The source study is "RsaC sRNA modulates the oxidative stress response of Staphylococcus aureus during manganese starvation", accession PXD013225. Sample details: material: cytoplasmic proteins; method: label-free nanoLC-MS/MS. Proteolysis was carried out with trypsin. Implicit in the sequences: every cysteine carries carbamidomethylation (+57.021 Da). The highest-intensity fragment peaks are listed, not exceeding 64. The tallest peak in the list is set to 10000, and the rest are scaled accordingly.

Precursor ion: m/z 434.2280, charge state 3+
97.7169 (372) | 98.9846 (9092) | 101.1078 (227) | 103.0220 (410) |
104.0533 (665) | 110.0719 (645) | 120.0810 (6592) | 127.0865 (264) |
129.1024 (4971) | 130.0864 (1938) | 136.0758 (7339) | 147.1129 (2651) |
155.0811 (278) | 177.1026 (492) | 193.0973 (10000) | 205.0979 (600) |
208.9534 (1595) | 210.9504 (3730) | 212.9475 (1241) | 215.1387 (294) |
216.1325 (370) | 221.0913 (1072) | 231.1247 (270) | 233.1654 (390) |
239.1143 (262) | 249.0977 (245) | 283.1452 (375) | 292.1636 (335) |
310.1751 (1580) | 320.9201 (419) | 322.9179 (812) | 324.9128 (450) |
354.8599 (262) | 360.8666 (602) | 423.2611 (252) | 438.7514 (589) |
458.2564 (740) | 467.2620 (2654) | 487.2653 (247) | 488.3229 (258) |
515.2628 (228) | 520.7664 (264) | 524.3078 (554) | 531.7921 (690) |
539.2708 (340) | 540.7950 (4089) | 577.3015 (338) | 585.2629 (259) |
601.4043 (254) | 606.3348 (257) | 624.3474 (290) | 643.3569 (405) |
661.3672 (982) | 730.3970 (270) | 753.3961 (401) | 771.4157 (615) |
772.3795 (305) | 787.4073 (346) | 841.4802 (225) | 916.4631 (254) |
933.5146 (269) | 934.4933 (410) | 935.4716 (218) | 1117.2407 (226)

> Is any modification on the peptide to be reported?
None.

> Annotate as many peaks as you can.
y1 at 147.1129 | y2 at 310.1751 | y3 at 423.2611 | y4 at 524.3078 | y5 at 661.3672 | y7²⁺ at 438.7514 | y8 at 933.5146 | y8²⁺ at 467.2620 | y9²⁺ at 540.7950 | y9³⁺ at 360.8666 | b2 at 221.0913 | y1-H2O at 129.1024 | y1-NH3 at 130.0864 | y2-H2O at 292.1636 | y5-H2O at 643.3569 | y8-H2O²⁺ at 458.2564 | y9-H2O²⁺ at 531.7921 | a2 at 193.0973 | internal-FG-CO at 177.1026 | internal-FG at 205.0979 | internal-TL at 215.1387 | internal-SK at 216.1325 | internal-HT at 239.1143 | internal-HTLY at 515.2628 | imm. K at 101.1078 | imm. H at 110.0719 | imm. F at 120.0810 | imm. Y at 136.0758

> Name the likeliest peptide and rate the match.
GYFGSKHTLYK - secure, 99%